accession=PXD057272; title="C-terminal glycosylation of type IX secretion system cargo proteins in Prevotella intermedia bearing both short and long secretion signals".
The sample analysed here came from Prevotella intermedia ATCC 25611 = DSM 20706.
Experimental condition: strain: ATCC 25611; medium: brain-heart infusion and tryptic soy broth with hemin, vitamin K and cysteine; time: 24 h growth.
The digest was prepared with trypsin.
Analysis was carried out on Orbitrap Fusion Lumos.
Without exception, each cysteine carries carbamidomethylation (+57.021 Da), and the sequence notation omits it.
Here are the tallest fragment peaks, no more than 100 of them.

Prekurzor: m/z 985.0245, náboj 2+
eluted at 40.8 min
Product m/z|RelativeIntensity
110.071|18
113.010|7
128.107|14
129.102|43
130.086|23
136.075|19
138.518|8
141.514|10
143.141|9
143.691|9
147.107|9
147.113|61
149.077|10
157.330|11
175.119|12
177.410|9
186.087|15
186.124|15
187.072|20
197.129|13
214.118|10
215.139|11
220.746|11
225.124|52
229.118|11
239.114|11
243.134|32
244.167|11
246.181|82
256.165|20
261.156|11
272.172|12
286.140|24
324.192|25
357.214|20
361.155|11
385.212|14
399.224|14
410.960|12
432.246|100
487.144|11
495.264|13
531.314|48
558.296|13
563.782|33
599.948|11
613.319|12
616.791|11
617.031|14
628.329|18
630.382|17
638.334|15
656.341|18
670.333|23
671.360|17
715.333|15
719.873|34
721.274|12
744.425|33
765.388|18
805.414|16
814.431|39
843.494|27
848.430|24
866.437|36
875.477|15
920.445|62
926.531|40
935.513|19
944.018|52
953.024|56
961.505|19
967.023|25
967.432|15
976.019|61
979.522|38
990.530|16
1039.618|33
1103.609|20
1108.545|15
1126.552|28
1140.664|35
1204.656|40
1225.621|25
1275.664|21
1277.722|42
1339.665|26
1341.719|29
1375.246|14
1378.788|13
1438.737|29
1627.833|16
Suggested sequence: (ac)-LSVGQTHTIM(ox)VNVVGEVK
ID confidence: about even
Precursor neutral mass: 1968.034 Da
Peak labels: imm H = 110.071, a1 = 128.107, y1-H2O = 129.102, y1-NH3 = 130.086, y1 = 147.113, internal GQ = 186.087, internal VN-CO = 186.124, internal GE = 187.072, internal VN = 214.118, a2 = 215.139, b2-H2O = 225.124, internal EV = 229.118, internal TH = 239.114, b2 = 243.134, y2 = 246.181, internal VVG = 256.165, internal VGE = 286.140, b3-H2O = 324.192, y3-H2O = 357.214, internal M(ox)VN = 361.155, b4 = 399.224, y4 = 432.246, y5 = 531.314, b10++ = 563.782, b11++ = 613.319, b6 = 628.329, y6 = 630.382, b12++ = 670.333, y12++ = 671.360, b13++ = 719.873, y7 = 744.425, b7 = 765.388, y15-H2O++ = 805.414, y15++ = 814.431, y8 = 843.494, b8-H2O = 848.430, b8 = 866.437, y9-CH4SO = 926.531, prec-CH4SO++ = 953.024, b9-H2O = 961.505, prec-H2O++ = 976.019, b9 = 979.522, y9 = 990.530, y10-CH4SO = 1039.618, y10 = 1103.609, b10-H2O = 1108.545, b10 = 1126.552, y11-CH4SO = 1140.664, y11 = 1204.656, b11 = 1225.621, b12-CH4SO = 1275.664, y12-CH4SO = 1277.722, b12 = 1339.665, y12 = 1341.719, b13 = 1438.737, y15 = 1627.833